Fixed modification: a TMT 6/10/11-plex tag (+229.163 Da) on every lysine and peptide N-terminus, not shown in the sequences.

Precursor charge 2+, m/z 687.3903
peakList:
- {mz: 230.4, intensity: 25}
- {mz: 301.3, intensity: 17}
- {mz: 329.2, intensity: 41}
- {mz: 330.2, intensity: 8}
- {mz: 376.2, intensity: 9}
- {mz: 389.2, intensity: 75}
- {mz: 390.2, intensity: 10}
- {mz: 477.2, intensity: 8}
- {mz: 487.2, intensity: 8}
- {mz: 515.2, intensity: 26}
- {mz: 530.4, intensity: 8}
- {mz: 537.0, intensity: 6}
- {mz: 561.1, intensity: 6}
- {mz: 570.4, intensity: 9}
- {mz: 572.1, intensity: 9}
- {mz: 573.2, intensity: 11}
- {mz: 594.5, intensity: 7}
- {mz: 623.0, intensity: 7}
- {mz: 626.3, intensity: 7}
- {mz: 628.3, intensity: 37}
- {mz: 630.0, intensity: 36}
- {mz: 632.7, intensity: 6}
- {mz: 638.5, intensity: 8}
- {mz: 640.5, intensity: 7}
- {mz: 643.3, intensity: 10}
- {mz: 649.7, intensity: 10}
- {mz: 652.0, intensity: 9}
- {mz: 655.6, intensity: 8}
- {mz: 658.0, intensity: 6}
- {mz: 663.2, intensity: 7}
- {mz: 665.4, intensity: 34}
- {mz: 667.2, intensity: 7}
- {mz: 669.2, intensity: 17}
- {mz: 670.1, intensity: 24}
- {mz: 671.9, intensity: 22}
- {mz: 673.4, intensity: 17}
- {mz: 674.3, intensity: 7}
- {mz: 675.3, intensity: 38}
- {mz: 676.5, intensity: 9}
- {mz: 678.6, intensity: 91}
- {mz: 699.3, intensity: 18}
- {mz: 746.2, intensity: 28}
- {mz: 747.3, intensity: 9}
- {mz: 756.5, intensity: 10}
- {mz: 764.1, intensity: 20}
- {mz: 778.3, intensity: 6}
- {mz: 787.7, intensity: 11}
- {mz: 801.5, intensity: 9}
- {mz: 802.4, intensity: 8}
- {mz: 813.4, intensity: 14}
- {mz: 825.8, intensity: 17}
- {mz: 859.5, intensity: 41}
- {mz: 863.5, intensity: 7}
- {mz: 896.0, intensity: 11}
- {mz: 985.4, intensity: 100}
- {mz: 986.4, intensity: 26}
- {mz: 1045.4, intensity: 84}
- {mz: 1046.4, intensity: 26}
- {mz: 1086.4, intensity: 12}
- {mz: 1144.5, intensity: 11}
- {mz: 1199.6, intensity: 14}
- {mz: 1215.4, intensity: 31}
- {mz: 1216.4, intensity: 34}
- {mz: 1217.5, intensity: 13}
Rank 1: VWLANGDTLR
Reliability: 99%
Other contenders: none
Formula: C59[13C]4H101N16[15N]O17
Calculated mass: 1372.7666 Da
Intensity explained: 56%
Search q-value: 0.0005
Protein's organism: Homo sapiens
Precursor neutral mass: 1372.766 Da
Order not fixed by the main ion series: G6-D7
Fragment matches: 329.2 [b1]; 389.2 [y3]; 390.2 [y3 13C]; 515.2 [b2]; 561.1 [y5]; 628.3 [b3]; 675.3 [y6]; 676.5 [y6 13C]; 678.6 [p-H2O²⁺]; 699.3 [b4]; 746.2 [y7]; 747.3 [y7 13C]; 813.4 [b5]; 859.5 [y8]; 985.4 [b7]; 986.4 [b7 13C]; 1045.4 [y9]; 1046.4 [y9 13C]; 1086.4 [b8]; 1199.6 [b9]

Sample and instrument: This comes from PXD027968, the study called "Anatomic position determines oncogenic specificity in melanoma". Material from Homo sapiens was analysed. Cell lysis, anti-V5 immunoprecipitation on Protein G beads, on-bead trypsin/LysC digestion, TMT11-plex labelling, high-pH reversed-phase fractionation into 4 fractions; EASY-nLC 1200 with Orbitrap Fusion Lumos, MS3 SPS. Recorded for this sample: strain: WM3918; material: melanoma cells; genotype: CRKL overexpression; extract: anti-V5 immunoprecipitation; multiplexed groups: V5-tagged CRKL bait (6 replicates) and untagged CRKL control (5 replicates). Proteolysis was carried out with trypsin. Setup: Orbitrap Fusion Lumos, CID. Fragment masses are of low resolution, good to about 0.5 m/z.